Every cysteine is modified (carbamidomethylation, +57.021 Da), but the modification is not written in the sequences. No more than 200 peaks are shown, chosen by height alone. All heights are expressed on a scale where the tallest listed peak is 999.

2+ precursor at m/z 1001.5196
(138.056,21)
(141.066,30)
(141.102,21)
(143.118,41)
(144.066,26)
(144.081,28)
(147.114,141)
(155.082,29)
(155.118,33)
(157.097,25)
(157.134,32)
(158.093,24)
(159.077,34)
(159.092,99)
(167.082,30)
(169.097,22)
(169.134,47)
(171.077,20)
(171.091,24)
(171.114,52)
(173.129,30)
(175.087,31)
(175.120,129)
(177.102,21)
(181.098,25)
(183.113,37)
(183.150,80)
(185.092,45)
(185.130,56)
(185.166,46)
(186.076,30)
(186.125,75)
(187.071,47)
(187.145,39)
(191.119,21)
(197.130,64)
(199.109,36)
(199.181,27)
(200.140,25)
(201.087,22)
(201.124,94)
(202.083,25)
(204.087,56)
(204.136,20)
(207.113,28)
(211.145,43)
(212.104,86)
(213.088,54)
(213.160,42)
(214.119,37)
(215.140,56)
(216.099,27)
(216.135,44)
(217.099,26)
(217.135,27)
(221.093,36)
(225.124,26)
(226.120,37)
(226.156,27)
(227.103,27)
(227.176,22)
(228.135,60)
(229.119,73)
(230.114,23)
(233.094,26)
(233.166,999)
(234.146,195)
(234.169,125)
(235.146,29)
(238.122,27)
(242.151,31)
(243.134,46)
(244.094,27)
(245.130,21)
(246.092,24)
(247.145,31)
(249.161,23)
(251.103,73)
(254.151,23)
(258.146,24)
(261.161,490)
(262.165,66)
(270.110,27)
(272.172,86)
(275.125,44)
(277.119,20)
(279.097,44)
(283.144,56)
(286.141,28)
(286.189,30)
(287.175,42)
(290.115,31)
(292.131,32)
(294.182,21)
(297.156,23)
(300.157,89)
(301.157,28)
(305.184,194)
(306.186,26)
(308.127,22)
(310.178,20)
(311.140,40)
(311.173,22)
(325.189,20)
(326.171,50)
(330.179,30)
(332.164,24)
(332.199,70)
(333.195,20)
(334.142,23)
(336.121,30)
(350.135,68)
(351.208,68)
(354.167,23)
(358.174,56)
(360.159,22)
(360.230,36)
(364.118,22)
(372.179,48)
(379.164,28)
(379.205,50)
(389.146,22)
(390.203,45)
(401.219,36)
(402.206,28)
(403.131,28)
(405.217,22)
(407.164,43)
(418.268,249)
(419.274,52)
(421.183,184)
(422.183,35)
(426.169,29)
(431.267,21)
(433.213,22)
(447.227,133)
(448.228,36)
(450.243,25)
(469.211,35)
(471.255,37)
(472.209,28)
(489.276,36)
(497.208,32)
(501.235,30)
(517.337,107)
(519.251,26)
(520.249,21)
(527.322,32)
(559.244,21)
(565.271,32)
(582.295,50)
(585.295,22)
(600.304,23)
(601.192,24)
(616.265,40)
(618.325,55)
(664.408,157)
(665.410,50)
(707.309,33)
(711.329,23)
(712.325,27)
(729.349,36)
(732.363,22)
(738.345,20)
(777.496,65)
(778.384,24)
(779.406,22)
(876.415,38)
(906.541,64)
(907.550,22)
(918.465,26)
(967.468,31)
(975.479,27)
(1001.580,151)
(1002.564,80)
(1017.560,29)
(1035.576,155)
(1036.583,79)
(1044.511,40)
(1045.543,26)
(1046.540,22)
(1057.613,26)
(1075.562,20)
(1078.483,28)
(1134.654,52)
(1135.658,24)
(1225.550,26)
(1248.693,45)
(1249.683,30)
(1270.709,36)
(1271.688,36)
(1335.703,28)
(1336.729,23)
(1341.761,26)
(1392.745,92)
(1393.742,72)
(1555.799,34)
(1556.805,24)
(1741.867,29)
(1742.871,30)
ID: FIADYGSNVEEIFVLASK, probability 99%
Modified residues: none
Molecular formula: C93H140N20O29
Calculated monoisotopic mass: 2001.0095 Da
Mass error: +7.6 ppm
Share of listed intensity explained: 55%
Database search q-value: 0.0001
Taxon: Kuenenia stuttgartiensis
Ions assigned: 147.114 -> y1 | 234.146 -> y2 | 305.184 -> y3 | 418.268 -> y4 | 517.337 -> y5 | 664.408 -> y6 | 777.496 -> y7 | 906.541 -> y8 | 1035.576 -> y9 | 1134.654 -> y10 | 1248.693 -> y11 | 1392.745 -> y13 | 1555.799 -> y14 | 1741.867 -> y16 | 261.161 -> b2 | 332.199 -> b3 | 447.227 -> b4 | 967.468 -> b9 | 1225.550 -> b11 | 216.135 -> y2-H2O | 287.175 -> y3-H2O | 1017.560 -> y9-H2O | 1078.483 -> b10-H2O | 233.166 -> a2 | 141.066 -> int(AS-H2O) | 157.134 -> int(IA-CO) | 159.077 -> int(AS) | 185.130 -> int(IA) | 185.166 -> int(VL-CO) | 186.125 -> int(NV-CO) | 187.071 -> int(AD) | 201.124 -> int(VE-CO) | 202.083 -> int(SN) | 213.160 -> int(VL) | 214.119 -> int(NV) | 215.140 -> int(EI-CO) | 221.093 -> int(YG) | 225.124 -> int(EI-H2O) | 229.119 -> int(VE) | 243.134 -> int(EI) | 247.145 -> int(FV) | 251.103 -> int(DY-CO) | 279.097 -> int(DY) | 290.115 -> int(YGS-H2O) | 300.157 -> int(IAD) | 308.127 -> int(YGS) | 336.121 -> int(DYG) | 350.135 -> int(ADY) | 354.167 -> int(EEI-H2O) | 358.174 -> int(GSNV) | 360.230 -> int(IFV) | 372.179 -> int(EEI) | 390.203 -> int(EIF) | 431.267 -> int(FVLA) | 472.209 -> int(NVEE) | 489.276 -> int(EIFV) | 519.251 -> int(EEIF) | 234.169 -> a2 isotope | 235.146 -> y2 isotope | 262.165 -> b2 isotope | 306.186 -> y3 isotope | 419.274 -> y4 isotope | 448.228 -> b4 isotope | 665.410 -> y6 isotope | 907.550 -> y8 isotope | 1036.583 -> y9 isotope | 1135.658 -> y10 isotope | 1393.742 -> y13 isotope | 1556.805 -> y14 isotope | 1742.871 -> y16 isotope

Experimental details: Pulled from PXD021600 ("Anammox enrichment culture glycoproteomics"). The study covers Candidatus Kuenenia stuttgartensis and Candidatus Brocadia sapporoensis. Recorded for this sample: material: enrichment culture biomass. Digestion: trypsin. Fragmentation: HCD; instrument: Q Exactive.